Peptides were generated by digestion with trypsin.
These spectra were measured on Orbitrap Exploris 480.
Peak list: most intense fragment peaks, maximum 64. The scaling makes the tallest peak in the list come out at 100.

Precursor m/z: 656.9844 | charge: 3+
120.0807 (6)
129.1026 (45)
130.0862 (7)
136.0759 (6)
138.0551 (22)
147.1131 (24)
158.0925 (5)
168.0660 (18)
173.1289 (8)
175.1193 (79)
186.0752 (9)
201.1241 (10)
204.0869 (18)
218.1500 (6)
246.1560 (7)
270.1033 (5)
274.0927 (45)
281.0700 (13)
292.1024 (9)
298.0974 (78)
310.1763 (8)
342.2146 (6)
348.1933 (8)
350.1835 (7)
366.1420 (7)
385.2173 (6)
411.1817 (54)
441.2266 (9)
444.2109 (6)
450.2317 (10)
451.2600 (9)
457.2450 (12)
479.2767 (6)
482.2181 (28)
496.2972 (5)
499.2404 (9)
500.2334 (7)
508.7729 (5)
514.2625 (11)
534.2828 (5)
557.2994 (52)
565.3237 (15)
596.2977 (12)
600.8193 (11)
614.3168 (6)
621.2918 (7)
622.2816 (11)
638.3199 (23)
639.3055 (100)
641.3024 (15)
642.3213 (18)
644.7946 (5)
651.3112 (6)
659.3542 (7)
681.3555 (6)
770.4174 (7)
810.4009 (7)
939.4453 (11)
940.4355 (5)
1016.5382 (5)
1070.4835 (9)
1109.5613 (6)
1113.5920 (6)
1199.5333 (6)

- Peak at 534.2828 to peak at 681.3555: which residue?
  Here the gap is 147.0727, a match for phenylalanine (F) with its residue mass of 147.0684.

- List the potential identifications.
  REVEQKEMEEFSTQAK
Conf.: 0.99
Other possibilities: none

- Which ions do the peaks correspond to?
  129.1026 y1-H2O
147.1131 y1
642.3213 b5
514.2625 b4
939.4453 y8
450.2317 b7(2+)
201.1241 y2-NH3
441.2266 b7-H2O(2+)
1070.4835 y9
130.0862 y1-NH3
810.4009 y7
770.4174 b6
120.0807 imm(F)
681.3555 y6
651.3112 parent-NH3(3+)
1199.5333 y10
385.2173 b3
218.1500 y2
534.2828 y5
644.7946 b10(2+)